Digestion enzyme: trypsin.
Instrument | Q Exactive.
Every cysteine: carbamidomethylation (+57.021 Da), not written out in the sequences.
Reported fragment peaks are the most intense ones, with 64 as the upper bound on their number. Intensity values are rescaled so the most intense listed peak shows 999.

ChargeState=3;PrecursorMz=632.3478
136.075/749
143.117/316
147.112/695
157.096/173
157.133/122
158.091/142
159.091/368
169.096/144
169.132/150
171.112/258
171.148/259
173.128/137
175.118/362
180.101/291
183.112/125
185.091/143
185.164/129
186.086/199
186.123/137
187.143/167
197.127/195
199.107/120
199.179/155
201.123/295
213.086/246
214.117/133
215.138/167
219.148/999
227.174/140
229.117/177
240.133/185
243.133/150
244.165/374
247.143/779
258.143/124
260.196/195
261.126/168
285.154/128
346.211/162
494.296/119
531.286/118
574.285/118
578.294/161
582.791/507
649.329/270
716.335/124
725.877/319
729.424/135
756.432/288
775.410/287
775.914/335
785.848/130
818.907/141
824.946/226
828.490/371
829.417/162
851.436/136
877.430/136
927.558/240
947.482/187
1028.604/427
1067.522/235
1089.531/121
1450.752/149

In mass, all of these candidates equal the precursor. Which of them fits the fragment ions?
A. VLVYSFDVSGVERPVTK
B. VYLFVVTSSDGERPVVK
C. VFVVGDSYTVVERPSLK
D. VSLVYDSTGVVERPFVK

Candidate C. Matched b and y fragment ions: 4 for A, 2 for B, 12 for C and 2 for D.

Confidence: 0.99
Interpreted peaks:
y1 147.112
y2 260.196
y6 729.424
y7 828.490
y8 927.558
y9 1028.604
y13 1450.752
y13++ 725.877
y14++ 775.410
y15++ 824.946
b2 247.143
b3 346.211
a2 219.148
Y immonium 136.075
y14++ M+1 775.914